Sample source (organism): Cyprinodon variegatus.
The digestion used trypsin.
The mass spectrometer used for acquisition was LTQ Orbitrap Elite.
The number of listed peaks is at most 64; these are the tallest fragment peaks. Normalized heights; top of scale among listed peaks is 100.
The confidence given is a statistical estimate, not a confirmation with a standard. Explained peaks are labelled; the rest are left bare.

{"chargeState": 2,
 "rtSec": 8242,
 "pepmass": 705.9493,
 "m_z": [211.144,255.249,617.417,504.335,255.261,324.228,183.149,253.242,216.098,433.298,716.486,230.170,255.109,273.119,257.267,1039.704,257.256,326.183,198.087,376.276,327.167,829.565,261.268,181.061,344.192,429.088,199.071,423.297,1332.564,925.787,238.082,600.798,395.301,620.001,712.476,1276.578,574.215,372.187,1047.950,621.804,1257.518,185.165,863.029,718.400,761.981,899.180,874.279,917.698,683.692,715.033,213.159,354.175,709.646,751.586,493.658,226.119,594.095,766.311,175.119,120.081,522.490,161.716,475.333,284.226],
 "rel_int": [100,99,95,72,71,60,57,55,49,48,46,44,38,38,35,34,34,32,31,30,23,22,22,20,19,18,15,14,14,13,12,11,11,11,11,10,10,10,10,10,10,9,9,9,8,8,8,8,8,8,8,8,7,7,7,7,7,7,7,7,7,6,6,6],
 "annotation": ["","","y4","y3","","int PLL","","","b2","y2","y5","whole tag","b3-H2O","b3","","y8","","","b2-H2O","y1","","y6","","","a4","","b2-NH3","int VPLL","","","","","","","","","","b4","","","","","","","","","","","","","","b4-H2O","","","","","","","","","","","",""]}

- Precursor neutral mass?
  Mass (neutral) 1409.884 Da, computed as (m/z − 1.00728) × 2.

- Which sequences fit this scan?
  QSGVPLLVLAGK[TMT6plex] (confidence 0.99)

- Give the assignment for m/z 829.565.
  It is y6 at m/z 829.565: the last 6 residues (LVLAGK), charge 1+.

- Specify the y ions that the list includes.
  y1, y2, y3, y4, y5, y6 and y8.

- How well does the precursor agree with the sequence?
  Using the theoretical m/z of 705.9477, one obtains an error of +2.2 ppm.

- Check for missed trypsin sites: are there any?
  Missed cleavages: none.